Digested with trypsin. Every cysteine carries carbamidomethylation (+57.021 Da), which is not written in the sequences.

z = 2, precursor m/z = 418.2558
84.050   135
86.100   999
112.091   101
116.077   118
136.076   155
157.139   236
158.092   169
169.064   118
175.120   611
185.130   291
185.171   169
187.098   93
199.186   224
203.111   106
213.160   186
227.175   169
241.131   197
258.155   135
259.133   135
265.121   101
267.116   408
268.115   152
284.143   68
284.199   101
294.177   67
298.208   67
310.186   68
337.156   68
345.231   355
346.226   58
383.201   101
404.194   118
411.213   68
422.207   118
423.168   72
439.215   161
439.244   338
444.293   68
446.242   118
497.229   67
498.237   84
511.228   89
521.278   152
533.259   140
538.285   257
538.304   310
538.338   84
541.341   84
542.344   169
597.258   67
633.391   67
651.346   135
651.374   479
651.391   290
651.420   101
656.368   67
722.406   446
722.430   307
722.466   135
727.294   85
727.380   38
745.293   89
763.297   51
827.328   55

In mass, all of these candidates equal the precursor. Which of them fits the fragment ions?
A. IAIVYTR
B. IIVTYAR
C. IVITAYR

Option A, IAIVYTR. Compare the matched b and y ions: 6 for A, 3 for B and 3 for C.

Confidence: fairly high, 85%
Explained peaks:
136.076	Imm-Y
158.092	y1-NH3
175.120	y1
185.130	b2
258.155	y2-H2O
284.199	int(AIV)
298.208	b3
422.207	y3-NH3
521.278	y4-NH3
538.304	y4
542.344	b5-H2O
651.374	y5
722.430	y6